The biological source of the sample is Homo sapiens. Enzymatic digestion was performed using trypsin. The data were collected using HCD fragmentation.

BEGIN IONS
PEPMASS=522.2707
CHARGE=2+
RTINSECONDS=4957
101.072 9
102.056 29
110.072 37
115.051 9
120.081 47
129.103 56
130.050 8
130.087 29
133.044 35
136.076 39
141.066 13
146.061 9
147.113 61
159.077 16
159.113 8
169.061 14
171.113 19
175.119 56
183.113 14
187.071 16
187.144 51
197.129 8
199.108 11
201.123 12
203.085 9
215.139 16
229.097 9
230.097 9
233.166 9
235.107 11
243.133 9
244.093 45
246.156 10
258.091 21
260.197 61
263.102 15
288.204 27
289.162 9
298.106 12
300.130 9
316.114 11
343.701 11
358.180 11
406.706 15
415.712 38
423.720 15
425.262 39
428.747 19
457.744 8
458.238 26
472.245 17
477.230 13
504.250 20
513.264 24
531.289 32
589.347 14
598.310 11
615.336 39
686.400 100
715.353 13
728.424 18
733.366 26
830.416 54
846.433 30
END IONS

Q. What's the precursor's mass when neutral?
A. Take the m/z, subtract 1.00728, multiply what remains by 2, and you get 1042.527 Da.

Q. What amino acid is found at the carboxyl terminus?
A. It is arginine (R).

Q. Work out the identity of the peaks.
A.
175.119 y1
288.204 y2
425.262 y3
615.336 y4
728.424 y5
457.744 y7++
187.071 b2
316.114 b3
598.310 y4-NH3
169.061 b2-H2O
298.106 b3-H2O
102.056 a1
159.077 a2
513.264 parent-H2O++
110.072 imm H

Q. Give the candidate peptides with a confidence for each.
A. EGELW[Trp->Kynurenin]HIR
Estimated probability: 90%
Next best: nothing close